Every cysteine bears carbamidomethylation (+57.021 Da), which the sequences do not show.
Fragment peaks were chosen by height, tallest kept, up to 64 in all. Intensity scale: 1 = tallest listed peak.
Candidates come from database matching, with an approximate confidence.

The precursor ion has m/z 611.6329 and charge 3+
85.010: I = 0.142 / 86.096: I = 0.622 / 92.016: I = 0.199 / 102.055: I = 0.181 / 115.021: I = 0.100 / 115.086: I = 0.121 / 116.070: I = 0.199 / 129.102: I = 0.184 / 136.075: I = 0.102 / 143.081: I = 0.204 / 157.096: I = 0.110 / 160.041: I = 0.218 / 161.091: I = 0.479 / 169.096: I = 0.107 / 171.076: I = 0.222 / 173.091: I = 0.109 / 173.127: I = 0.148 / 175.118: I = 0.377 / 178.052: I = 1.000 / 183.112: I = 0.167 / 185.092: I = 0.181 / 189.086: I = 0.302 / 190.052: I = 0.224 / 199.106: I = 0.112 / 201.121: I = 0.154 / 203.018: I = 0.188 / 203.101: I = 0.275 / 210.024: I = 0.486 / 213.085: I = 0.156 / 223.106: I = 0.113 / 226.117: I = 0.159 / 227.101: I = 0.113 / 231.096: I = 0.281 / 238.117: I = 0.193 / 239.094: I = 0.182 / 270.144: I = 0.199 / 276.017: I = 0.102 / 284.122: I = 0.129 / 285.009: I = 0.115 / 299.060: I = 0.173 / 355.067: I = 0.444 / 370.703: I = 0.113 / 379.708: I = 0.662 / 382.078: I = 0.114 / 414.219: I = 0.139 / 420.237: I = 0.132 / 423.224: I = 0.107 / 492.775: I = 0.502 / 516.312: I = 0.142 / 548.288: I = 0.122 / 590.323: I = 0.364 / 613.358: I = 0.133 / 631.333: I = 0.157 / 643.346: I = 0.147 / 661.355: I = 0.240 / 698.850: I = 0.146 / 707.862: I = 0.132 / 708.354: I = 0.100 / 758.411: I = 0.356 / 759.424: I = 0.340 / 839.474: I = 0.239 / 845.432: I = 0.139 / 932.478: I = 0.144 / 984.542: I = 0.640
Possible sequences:
#1 TSTEEATEPQKDEVLR - 0.99
Modified residues: none
Theoretical neutral mass: 1831.8800 Da
Precursor error: -1.7 ppm
Intensity explained: 31%
Bonds covered: 8 of 15
Neutral mass: 1831.877 Da
Interpreted peaks: immonium L/I (86.096) | immonium E (102.055) | a2 (161.091) | b2-H2O (171.076) | y1 (175.118) | b2 (189.086) | y8^2+ (492.775) | y4 (516.312) | y9-H2O^2+ (548.288) | y5 (631.333) | y11^2+ (643.346) | y12-H2O^2+ (698.850) | y12^2+ (707.862) | y6 (759.424) | y8 (984.542)

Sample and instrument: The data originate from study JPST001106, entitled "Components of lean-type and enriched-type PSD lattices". Sample conditions: organism: Rattus norvegicus. Digestion protease: trypsin. The spectra come from Q Exactive, and fragmentation was by HCD.